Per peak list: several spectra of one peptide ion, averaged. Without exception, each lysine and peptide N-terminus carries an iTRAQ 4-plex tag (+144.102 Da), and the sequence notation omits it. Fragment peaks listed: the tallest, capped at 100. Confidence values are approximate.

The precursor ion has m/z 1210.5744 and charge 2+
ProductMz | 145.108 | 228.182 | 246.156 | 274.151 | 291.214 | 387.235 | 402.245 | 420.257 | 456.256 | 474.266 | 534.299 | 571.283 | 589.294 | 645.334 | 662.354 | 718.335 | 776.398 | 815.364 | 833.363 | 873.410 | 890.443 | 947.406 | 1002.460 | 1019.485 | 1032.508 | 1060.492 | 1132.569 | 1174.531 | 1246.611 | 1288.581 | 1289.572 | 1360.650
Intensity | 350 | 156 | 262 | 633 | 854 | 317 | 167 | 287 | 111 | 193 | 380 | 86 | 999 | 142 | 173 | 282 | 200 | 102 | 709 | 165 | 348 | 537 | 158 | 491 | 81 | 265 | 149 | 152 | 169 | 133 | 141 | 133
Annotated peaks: cleaved tag (145.108), a1 (246.156), b1 (274.151), y1 (291.214), b2 (387.235), y2-H2O (402.245), y2 (420.257), b3-H2O (456.256), b3 (474.266), y3 (534.299), b4-H2O (571.283), b4 (589.294), y4-NH3 (645.334), y4 (662.354), b5 (718.335), y5 (776.398), b6 (833.363), y6-NH3 (873.410), y6 (890.443), b7 (947.406), y7-NH3 (1002.460), y7 (1019.485), a8 (1032.508), b8 (1060.492), y8 (1132.569), b9 (1174.531), y9 (1246.611), b10 (1288.581), b10 isotope (1289.572), y10 (1360.650)
Proposed sequence: ELSDEDNLNNIENNQNEK, probability 99%
PTMs: only the fixed ones | Theoretical neutral mass: 2419.1343 Da | Intensity explained: 97% | Stretches of unproven order: none

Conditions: Species of origin: Plasmodium falciparum. Method used for fragmentation: HCD.